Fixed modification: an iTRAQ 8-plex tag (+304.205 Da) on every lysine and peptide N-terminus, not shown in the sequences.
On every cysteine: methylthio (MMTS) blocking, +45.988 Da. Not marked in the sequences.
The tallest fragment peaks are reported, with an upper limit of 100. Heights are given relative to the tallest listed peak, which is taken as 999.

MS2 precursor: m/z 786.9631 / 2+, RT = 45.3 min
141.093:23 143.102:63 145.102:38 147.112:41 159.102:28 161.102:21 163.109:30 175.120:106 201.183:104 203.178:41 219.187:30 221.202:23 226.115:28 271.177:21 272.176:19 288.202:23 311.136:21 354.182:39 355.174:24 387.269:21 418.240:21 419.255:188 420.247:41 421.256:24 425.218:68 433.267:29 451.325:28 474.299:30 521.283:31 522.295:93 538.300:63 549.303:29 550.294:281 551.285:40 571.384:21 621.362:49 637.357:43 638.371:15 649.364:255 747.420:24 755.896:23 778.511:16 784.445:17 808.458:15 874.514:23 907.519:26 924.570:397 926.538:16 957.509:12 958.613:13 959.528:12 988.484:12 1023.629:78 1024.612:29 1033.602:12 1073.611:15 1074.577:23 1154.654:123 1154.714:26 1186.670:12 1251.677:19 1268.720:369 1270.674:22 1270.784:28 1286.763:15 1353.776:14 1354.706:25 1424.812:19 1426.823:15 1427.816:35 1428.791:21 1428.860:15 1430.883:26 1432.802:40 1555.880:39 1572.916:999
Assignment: NMVPQQALVIR - very strong
PTMs: only the fixed ones
Elemental formula: C62[13C]7H121N20[15N]O18S
Calculated monoisotopic mass: 1571.9124 Da
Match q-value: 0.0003
Precursor neutral mass: 1571.912 Da
Peak labels:
175.120 y1
271.177 y2-NH3
288.202 y2
387.269 y3
419.255 b1
522.295 a2
538.300 internal PQQAL
550.294 b2
571.384 y5
621.362 a3
649.364 b3
907.519 y8-NH3
924.570 y8
1023.629 y9
1154.654 y10
1186.670 b8
1268.720 b9-NH3
1572.916 p

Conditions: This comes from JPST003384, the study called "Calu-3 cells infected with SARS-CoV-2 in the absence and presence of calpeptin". The origin of the sample is Homo sapiens. Recorded for this sample: strain: Calu-3; material: cells. The protease used was trypsin. Source instrument: TripleTOF 5600.